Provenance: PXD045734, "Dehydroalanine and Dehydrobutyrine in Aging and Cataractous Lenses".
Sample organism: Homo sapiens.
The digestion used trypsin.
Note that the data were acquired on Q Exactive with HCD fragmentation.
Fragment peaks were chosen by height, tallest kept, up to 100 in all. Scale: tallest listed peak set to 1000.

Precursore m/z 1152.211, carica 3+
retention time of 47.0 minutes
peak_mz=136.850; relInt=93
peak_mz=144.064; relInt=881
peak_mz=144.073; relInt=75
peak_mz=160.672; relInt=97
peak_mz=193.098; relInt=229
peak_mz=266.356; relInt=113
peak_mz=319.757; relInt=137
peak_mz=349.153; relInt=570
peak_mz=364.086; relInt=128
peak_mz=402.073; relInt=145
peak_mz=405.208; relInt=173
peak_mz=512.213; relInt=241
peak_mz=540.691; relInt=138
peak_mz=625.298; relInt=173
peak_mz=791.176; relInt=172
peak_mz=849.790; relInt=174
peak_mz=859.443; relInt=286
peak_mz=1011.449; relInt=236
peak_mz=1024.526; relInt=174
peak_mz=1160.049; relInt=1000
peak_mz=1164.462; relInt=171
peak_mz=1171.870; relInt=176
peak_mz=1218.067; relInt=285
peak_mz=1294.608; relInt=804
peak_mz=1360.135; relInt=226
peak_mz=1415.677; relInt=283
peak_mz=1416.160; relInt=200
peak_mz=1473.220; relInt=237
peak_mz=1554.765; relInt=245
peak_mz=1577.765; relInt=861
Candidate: GYQYLLEPGDFRHWN(+0.98)EWGAFQPQMQSLR 0.30; or GYQYLLEPGDFRHWNEWGAFQ(+0.98)PQMQSLR 0.10
Neutral mass: 3453.611 Da
Fragment ions (best match): 1160.049 [y18 2+], 1577.765 [y13], 1294.608 [y21 2+], 349.153 [b3], 859.443 [y7], 1415.677 [y23 2+], 512.213 [b4], 193.098 [a2], 625.298 [b5]